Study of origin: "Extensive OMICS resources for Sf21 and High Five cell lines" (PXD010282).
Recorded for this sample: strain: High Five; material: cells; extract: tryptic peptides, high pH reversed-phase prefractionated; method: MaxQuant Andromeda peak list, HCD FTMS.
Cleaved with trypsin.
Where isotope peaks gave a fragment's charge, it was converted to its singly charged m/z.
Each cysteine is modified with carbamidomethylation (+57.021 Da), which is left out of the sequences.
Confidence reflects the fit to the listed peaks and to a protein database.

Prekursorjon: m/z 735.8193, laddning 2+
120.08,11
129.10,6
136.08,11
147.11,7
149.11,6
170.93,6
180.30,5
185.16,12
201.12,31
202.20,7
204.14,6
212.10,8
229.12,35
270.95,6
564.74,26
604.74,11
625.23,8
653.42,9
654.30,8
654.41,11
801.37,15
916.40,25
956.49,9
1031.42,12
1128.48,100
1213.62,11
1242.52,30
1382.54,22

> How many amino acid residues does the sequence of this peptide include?
12 residues.

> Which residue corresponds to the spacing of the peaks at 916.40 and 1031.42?
Observed difference: 115.02. Matching residue: aspartate (D). Residue mass: 115.03.

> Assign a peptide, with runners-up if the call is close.
VENPDDFSNMFR - 99%

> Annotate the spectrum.
654.30 is y5; 801.37 is y6; 916.40 is y7; 1031.42 is y8; 1128.48 is y9; 564.74 is y9^2+; 1242.52 is y10; 229.12 is b2; 201.12 is a2; 212.10 is NP internal; 120.08 is imm. F